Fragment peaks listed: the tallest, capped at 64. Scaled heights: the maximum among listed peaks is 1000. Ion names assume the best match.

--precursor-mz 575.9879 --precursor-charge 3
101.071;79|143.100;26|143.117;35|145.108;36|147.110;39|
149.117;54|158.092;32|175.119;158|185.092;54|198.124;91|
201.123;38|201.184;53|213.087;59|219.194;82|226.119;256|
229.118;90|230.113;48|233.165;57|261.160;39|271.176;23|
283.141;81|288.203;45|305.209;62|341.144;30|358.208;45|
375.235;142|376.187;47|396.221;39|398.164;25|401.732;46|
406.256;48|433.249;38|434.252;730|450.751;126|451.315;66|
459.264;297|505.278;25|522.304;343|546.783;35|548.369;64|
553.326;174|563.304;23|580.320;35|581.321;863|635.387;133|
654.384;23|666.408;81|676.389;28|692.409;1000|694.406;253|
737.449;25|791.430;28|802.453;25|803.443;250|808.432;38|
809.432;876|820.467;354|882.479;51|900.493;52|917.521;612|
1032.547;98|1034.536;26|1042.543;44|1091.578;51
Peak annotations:
ion	m/z
y1 +R	175.119
y2 +I	288.203
y3 +S	375.235
y4 +F	522.304
y5 +L	635.387
y6 +G	692.409
y7 +Q	820.467
y8 +P	917.521
y8^2	459.264
y9 +D	1032.547
b1 +[+304.2054]-E	434.252
b2 +F	581.321
b3 +I	694.406
b4 +D	809.432
b6 +PQ	1034.536
y1-NH3	158.092
y2-NH3	271.176
y3-NH3	358.208
y4-NH3	505.278
y7-H2O	802.453
y7-NH3	803.443
y7-H2O^2	401.732
y8-NH3	900.493
y8-NH3^2	450.751
b4-H2O	791.430
a1	406.256
a2	553.326
a3	666.408
int(DP-CO)	185.092
int(PQ-CO)	198.124
int(SI)	201.123
int(DP)	213.087
int(PQ)	226.119
int(ID)	229.118
int(FI-CO)	233.165
int(FI)	261.160
int(PQG)	283.141
int(DPQ)	341.144
int(FID)	376.187
int(PQGL)	396.221
int(DPQG)	398.164
imm(Q)	101.071
Possible peptides:
#1 [+304.2054]-EFIDPQGLFSIR (very high, 99%)
Elemental formula: C73[13C]7H124N19[15N]O22
Error: +0.8 ppm
Matched intensity: 89%
Bonds covered: 11 of 11
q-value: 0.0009
Measured neutral mass: 1724.942 Da

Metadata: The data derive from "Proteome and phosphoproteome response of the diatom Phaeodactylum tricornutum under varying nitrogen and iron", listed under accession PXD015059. Origin (species): Phaeodactylum tricornutum. The sample: material: cells. Proteins were cut into peptides with trypsin. Instrument used: LTQ Orbitrap Velos.